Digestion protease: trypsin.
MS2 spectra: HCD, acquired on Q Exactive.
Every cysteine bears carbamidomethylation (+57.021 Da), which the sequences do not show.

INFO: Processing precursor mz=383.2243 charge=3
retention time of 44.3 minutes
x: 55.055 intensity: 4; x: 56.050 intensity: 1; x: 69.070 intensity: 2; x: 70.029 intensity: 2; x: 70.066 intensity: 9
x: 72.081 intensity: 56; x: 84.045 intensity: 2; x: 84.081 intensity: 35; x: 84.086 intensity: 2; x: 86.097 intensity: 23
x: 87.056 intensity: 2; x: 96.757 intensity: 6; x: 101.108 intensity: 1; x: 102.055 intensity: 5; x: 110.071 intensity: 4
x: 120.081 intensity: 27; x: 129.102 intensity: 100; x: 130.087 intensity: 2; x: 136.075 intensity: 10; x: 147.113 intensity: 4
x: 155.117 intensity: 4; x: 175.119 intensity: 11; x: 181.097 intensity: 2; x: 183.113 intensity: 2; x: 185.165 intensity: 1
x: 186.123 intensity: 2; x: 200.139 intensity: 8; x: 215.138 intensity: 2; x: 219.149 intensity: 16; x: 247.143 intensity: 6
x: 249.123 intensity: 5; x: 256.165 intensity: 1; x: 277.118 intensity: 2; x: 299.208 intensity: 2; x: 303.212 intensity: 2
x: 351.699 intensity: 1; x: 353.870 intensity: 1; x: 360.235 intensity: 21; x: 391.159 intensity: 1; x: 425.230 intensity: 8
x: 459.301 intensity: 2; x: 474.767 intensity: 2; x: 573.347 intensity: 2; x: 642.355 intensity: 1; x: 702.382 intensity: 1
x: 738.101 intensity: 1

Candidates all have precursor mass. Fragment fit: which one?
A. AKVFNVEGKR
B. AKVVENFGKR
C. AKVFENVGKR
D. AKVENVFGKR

It is C, AKVFENVGKR. Matching the b and y ions to the spectrum gives 9 for A, 7 for B, 11 for C and 7 for D.

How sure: almost certain, 99%
Explained peaks: immonium V (72.081), immonium E-H2O (84.045), immonium K-NH3 (84.081), immonium N (87.056), immonium K (101.108), immonium E (102.055), immonium F (120.081), y1 (175.119), b2-NH3 (183.113), b2 (200.139), b3 (299.208), y2 (303.212), y6^2 (351.699), y3 (360.235), int FEN (391.159), y7^2 (425.230), y4 (459.301), y8^2 (474.767), y5 (573.347), y6 (702.382)